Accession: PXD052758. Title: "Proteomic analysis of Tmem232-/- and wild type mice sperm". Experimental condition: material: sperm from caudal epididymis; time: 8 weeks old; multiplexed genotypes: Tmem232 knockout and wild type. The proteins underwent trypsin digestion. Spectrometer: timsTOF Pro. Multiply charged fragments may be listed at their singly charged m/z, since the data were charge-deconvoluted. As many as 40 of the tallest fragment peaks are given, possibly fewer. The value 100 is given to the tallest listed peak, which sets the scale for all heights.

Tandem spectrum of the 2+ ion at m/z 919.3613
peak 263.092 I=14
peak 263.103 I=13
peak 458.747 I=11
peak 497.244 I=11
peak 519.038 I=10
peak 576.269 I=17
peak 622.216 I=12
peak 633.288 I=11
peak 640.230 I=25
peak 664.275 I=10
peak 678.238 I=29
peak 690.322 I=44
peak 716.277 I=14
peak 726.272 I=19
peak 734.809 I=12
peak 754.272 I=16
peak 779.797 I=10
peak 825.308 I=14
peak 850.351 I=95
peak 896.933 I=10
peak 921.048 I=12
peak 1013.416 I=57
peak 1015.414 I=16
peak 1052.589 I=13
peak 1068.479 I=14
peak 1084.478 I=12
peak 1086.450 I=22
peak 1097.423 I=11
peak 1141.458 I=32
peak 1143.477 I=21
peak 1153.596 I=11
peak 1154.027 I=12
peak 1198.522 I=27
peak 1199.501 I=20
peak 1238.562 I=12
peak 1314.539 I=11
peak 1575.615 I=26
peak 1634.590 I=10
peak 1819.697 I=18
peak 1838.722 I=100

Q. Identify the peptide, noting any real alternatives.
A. FDFDDGGAYC(+57.02)GGWEGGK
Match confidence: 99%

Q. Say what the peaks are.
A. b2 at 263.103, y5 at 576.269, b5-18 at 622.216, b5 at 640.230, y7 at 690.322, a7 at 726.272, b7 at 754.272, y15-17^2 at 779.797, b8 at 825.308, y8 at 850.351, y9 at 1013.416, y11 at 1141.458, y15 at 1575.615, b15 at 1634.590

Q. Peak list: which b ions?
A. b2, b5, b7, b8 and b15.